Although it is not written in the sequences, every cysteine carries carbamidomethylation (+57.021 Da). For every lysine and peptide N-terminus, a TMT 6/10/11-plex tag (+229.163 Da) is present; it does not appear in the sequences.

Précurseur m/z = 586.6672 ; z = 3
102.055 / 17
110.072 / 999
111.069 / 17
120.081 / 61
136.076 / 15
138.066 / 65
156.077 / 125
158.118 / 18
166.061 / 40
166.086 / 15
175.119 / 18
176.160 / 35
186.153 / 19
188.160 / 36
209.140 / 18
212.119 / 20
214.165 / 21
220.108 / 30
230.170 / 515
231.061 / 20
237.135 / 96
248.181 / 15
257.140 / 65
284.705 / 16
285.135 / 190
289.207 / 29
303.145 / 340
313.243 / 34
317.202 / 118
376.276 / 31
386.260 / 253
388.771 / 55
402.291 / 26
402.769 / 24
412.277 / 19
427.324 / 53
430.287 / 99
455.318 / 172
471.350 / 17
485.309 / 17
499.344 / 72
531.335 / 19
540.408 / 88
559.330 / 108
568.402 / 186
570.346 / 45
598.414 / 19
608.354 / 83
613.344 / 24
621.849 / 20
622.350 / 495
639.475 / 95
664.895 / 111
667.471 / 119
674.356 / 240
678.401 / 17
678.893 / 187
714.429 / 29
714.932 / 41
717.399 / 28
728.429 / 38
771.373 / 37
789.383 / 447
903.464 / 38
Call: SLEDDPKLVHF
Estimated probability: 99%
Close rivals: none in contention
Chemical formula: C75[13C]8H130N16[15N]2O23; Matched intensity: 75%; Backbone bonds with an ion: 9 of 10; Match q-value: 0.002; Protein: Nebulin (Neb, A0A571BF58); Residues: 1831-1841; Neutral mass: 1756.980 Da; Termini: one end was not made by the enzyme; Residues whose order the peaks leave open: P6-K7
Marked peaks: 166.086 (y1+), 303.145 (y2+), 485.309 (y6++), 317.202 (b1+), 430.287 (b2+), 559.330 (b3+), 674.356 (b4+), 789.383 (b5+), 622.350 (b7++), 678.893 (b8++), 728.429 (b9++), 285.135 (y2-H2O+), 412.277 (b2-H2O+), 771.373 (b5-H2O+), 613.344 (b7-H2O++), 289.207 (a1+), 402.291 (a2+), 531.335 (a3+), 209.140 (int VH-CO), 231.061 (int DD), 237.135 (int VH), 427.324 (int PK-CO), 455.318 (int PK), 471.350 (int KL), 568.402 (int PKL), 570.346 (int DPK), 667.471 (int PKLV), 102.055 (immonium E), 110.072 (immonium H), 120.081 (immonium F), 230.170 (tag ion)

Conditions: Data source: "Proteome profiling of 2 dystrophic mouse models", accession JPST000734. This one is from Mus musculus. The sample: strain: C57BL/6 background; material: tibialis anterior muscle; health: mixed: healthy and Duchenne muscular dystrophy models; time: 80 weeks of age; multiplexed genotypes: wild type, mdx, mdx52 (3 mice each); fraction: IEF fraction 47. Protein cleavage by trypsin. Fragment spectra were generated by HCD and measured on Q Exactive.